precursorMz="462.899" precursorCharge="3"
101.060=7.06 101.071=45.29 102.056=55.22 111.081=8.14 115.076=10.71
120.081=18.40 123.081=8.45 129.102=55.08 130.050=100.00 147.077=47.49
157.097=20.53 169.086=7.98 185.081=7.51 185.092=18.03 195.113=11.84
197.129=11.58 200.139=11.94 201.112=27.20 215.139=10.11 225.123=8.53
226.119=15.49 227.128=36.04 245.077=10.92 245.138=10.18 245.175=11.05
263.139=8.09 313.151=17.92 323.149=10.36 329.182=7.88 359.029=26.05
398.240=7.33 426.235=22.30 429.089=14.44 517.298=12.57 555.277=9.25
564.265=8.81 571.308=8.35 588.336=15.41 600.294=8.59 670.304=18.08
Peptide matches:
1) SPQLEDEAKELQ [secure, 99%]
Molecular formula: C58H95N15O24
Intensity explained: 54%
Bonds covered: 9 of 11
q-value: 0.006
From protein: Proenkephalin-A (Penk, P22005)
Protein positions: 197-208
Protein's organism: Mus musculus
Precursor neutral mass: 1385.675 Da
Residues the ladder does not order: S1-P2, K9-E10
Peak labels:
101.060=7.06 [?] 101.071=45.29 [Q immonium] 102.056=55.22 [E immonium] 111.081=8.14 [?] 115.076=10.71 [?]
120.081=18.40 [?] 123.081=8.45 [?] 129.102=55.08 [?] 130.050=100.00 [y(1)-NH3+] 147.077=47.49 [y(1)+]
157.097=20.53 [a(2)+] 169.086=7.98 [?] 185.081=7.51 [?] 185.092=18.03 [b(2)+] 195.113=11.84 [?]
197.129=11.58 [?] 200.139=11.94 [?] 201.112=27.20 [?] 215.139=10.11 [?] 225.123=8.53 [?]
226.119=15.49 [?] 227.128=36.04 [?] 245.077=10.92 [?] 245.138=10.18 [?] 245.175=11.05 [?]
263.139=8.09 [?] 313.151=17.92 [b(3)+] 323.149=10.36 [?] 329.182=7.88 [internal EAK] 359.029=26.05 [?]
398.240=7.33 [a(4)+] 426.235=22.30 [b(4)+] 429.089=14.44 [?] 517.298=12.57 [y(4)+] 555.277=9.25 [b(5)+]
564.265=8.81 [b(10)++] 571.308=8.35 [y(5)-NH3+] 588.336=15.41 [y(5)+] 600.294=8.59 [?] 670.304=18.08 [b(6)+]

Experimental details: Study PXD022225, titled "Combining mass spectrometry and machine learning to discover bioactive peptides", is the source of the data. The biological material was derived from Mus musculus. Sample conditions: material: brain; strain: C57BL/KS; genotype: Lepr db/+; health: lean control; time: age 15 weeks. Note that the peptides were measured with no protease digestion. Fragmentation: HCD.